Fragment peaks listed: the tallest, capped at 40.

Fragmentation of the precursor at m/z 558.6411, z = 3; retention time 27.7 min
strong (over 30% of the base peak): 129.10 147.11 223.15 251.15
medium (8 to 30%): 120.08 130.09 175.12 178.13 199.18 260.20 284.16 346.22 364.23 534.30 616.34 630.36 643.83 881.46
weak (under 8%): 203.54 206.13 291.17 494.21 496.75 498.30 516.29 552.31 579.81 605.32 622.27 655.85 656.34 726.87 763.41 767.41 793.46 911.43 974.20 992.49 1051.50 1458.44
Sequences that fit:
- HLITSLQNHNQQLK	99%
Modified residues: none
Theoretical neutral mass: 1672.9009 Da
Precursor error: +0.3 ppm
Bond coverage: 11 of 13
Observed mass: 1672.901 Da
Annotated peaks: 129.10 y1-H2O+, 130.09 y1-NH3+, 147.11 y1+, 223.15 a2+, 251.15 b2+, 260.20 y2+, 346.22 b3-H2O+, 364.23 b3+, 494.21 int QNHN, 496.75 y8-NH3++, 498.30 y4-H2O+, 534.30 b5-H2O+, 552.31 b5+, 579.81 b10++, 605.32 y10++, 630.36 y5+, 643.83 b11++, 655.85 y11++, 656.34 y11++ isotope, 767.41 y6+, 793.46 b7+, 881.46 y7+, 992.49 y8-NH3+

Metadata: The proteins had been digested by trypsin. Measurements were performed with Orbitrap Fusion as the instrument.